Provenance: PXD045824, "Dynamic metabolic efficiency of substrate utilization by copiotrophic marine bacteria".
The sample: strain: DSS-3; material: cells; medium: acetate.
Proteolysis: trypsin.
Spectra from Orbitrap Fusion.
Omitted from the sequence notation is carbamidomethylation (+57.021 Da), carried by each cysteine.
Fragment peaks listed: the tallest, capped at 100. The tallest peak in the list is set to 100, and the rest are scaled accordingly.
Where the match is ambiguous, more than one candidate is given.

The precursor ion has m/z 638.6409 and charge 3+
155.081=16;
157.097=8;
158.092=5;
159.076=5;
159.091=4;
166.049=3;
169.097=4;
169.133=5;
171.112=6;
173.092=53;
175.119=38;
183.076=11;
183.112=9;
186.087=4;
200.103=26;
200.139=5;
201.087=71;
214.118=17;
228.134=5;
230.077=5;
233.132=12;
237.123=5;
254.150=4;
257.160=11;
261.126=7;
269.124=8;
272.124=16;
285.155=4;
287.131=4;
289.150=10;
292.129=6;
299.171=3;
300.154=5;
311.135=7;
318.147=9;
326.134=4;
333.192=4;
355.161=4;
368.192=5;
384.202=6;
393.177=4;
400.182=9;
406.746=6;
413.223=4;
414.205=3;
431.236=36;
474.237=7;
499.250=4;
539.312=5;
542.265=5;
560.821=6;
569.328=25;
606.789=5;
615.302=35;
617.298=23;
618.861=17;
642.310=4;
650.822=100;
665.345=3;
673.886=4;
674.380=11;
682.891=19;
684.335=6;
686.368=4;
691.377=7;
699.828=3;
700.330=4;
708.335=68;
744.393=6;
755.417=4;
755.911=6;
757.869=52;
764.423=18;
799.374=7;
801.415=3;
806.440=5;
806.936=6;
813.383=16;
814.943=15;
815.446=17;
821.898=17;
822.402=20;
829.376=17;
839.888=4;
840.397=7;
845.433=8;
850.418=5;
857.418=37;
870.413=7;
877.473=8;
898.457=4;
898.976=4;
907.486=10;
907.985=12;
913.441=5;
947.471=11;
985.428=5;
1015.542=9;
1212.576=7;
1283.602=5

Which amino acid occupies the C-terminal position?
Residue: arginine (R).

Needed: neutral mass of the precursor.
The m/z less the proton mass (1.00728), all multiplied by 3, is 1912.901 Da.

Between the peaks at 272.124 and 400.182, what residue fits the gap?
Gap: 128.058 | Match: glutamine (Q) | Residue mass: 128.059

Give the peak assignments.
175.119	y1 +R
431.236	y4 +QAG
617.298	y6 +AD
829.376	y8 +PD
615.302	y11²⁺ +PFR
650.822	y12²⁺ +A
708.335	y13²⁺ +D
757.869	y14²⁺ +V
821.898	y15²⁺ +Q
857.418	y16²⁺ +A
201.087	b2 +AE
272.124	b3 +A
400.182	b4 +Q
499.250	b5 +V
158.092	y1-NH3
413.223	y4-H2O
414.205	y4-NH3
1212.576	y11-NH3
606.789	y11-NH3²⁺
1283.602	y12-NH3
642.310	y12-NH3²⁺
699.828	y13-NH3²⁺
813.383	y15-NH3²⁺
183.076	b2-H2O
173.092	a2
169.097	AP internal
200.103	AQ internal
200.139	QV-CO internal
228.134	QV internal
299.171	AQV internal
700.330	y13-NH3²⁺ isotope
822.402	y15²⁺ isotope

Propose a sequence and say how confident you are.
AEAQVDAPFRPDADQAGR
Posterior probability: 99%
Competing matches: n/a

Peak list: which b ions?
b2, b3, b4 and b5.

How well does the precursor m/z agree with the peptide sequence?
The calculated value is m/z 638.6415, and the resulting error is -1.0 ppm.

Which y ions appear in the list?
y1, y4, y6, y8, y11, y12, y13, y14, y15 and y16.

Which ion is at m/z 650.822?
The peak at m/z 650.822 is assigned to y12²⁺, which represents the last 12 residues (APFRPDADQAGR), charge 2+.